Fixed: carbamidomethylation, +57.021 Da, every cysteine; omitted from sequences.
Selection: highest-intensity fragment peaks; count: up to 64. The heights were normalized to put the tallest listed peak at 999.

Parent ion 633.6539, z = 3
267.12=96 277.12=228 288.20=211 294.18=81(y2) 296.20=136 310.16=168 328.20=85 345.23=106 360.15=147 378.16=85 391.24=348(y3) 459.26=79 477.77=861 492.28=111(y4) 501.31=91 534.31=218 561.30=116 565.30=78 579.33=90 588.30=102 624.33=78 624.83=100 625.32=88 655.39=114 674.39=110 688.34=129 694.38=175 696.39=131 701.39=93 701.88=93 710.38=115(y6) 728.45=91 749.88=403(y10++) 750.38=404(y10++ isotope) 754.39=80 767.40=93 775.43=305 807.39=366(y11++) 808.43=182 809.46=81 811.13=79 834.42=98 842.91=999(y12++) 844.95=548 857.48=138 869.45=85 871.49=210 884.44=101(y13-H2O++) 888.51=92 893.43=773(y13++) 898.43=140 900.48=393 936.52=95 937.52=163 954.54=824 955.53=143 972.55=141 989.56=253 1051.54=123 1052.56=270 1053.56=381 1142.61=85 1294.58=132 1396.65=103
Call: LTADYRDK(bio)FATPFK (prob. 85%)
Molecular formula: C88H131N21O24S; Theoretical neutral mass: 1897.9397 Da; Mass error: +0.1 ppm; Matched intensity: 28%; Backbone bonds with an ion: 8 of 13; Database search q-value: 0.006; Observed mass: 1897.940 Da; Residues whose order the peaks leave open: Y5-K8, F9-A10, F13-K14

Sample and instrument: The biological source of the sample is Myxococcus xanthus. Experimental condition: material: cells; treatment: biotin 100 µM and cephalexin 35 µg/ml; time: 4 h; medium: 1% CTT liquid medium; extract: streptavidin enrichment of biotinylated proteins, on-bead tryptic digest. Digestion was done with trypsin. Recorded with HCD fragmentation (instrument: Orbitrap Exploris 480).